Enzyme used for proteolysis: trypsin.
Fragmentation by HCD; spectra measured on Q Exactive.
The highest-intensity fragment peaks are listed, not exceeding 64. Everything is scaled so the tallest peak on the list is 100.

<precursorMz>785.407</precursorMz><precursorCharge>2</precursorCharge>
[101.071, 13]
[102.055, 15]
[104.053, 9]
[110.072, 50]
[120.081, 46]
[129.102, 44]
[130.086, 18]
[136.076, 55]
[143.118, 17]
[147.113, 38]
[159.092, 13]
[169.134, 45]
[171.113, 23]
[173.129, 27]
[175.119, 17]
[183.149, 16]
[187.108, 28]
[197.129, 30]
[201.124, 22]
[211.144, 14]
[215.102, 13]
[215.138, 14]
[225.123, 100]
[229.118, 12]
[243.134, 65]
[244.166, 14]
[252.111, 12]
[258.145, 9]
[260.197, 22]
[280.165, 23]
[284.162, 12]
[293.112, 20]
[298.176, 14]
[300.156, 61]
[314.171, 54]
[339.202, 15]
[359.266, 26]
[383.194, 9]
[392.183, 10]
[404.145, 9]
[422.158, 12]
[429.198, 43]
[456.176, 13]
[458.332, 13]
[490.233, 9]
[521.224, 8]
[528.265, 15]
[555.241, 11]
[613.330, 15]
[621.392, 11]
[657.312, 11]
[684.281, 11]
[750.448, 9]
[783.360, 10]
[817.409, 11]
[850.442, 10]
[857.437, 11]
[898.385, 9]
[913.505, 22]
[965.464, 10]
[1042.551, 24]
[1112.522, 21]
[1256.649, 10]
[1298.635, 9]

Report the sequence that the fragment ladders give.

The precursor sits at m/z 785.407 with charge 2+, so the neutral mass is 1568.799 Da.

y series, read from the C-terminus, starting from water plus a proton (19.018):
y1 147.113: +128.095 = K
y2 260.197: +113.084 = L/I
y3 359.266: +99.069 = V
y4 458.332: +99.066 = V
y5 621.392: +163.060 = Y
y6 750.448: +129.056 = E
y7 913.505: +163.057 = Y
y8 1042.551: +129.046 = E
y10 1256.649: +214.098 = perhaps D + V (order unknown)
From the last y ion up to MH+: 313.16 = a gap, not read here

b ladder, read from the N-terminal end, beginning with a proton (1.007):
b2 243.134: +242.127 = perhaps E + L/I, or K + N (order unknown)
b3 314.171: +71.037 = A
b4 429.198: +115.027 = D
b5 528.265: +99.067 = V
b6 657.312: +129.047 = E

Putting the steps together: <gap 242.127>ADVEYEYVVLK. This is not a full sequence. L = Leu or Ile.

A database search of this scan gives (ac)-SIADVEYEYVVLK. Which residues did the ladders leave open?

Gap 242.127 -> (ac)-SI (242.127)
Total: 1568.797 Da calculated, 1568.799 Da from the precursor.

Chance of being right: 0.99
Ion assignments:
147.113 y(1) +K
260.197 y(2) +L
359.266 y(3) +V
458.332 y(4) +V
621.392 y(5) +Y
750.448 y(6) +E
913.505 y(7) +Y
1042.551 y(8) +E
1256.649 y(10) +DV
243.134 b(2) +(ac)-SI
314.171 b(3) +A
429.198 b(4) +D
528.265 b(5) +V
657.312 b(6) +E
129.102 y(1)-H2O
130.086 y(1)-NH3
225.123 b(2)-H2O
102.055 a(1)
215.138 a(2)
187.108 DV-CO internal
201.124 VE-CO internal
215.102 DV internal
229.118 VE internal
293.112 EY internal
300.156 IAD internal
392.183 VEY internal
404.145 EYE-H2O internal
422.158 EYE internal
456.176 YEY internal
521.224 VEYE internal
136.076 imm Y